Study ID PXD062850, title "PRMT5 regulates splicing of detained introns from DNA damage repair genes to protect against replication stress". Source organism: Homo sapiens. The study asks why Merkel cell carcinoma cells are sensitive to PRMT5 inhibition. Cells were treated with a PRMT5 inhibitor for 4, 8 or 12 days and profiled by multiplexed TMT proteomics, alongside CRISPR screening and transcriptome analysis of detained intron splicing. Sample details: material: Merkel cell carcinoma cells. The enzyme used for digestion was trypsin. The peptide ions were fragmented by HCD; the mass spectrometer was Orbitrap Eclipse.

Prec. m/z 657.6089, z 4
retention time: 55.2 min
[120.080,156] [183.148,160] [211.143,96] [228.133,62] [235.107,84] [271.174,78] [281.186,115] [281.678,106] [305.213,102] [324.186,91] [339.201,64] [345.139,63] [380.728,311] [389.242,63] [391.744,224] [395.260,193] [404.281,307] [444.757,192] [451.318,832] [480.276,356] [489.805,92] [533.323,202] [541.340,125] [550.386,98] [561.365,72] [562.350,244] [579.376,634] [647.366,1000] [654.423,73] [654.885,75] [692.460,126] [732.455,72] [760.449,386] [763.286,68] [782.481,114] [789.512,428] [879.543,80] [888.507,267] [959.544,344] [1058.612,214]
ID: (tmtpro)-VENLQAVQTDFSSDPLQK(tmtpro)
Conf.: 99%
Also possible: none found
PTMs: a TMTpro tag on the N-terminus and a TMTpro tag on K18
Chemical formula: C103[13C]14H189N25[15N]4O38
Calculated mass: 2626.4099 Da
Precursor error: -1.3 ppm
Matched intensity: 74%
Cleavages seen: 11 of 17
Organism: Homo sapiens
Measured neutral mass: 2626.406 Da
Peak assignments:
y1	451.318
y2	579.376
y3	692.460
y4	789.512
y4++	395.260
b1	404.281
b2	533.323
b3	647.366
b4	760.449
b5	888.507
b6	959.544
b7	1058.612
y2-H2O	561.365
y2-NH3	562.350
y2-NH3++	281.678
a4	732.455
int PL-CO	183.148
int PL	211.143
int NL	228.133
int FS	235.107
int PLQ	339.201
int QTD	345.139
immonium F	120.080
whole tag	305.213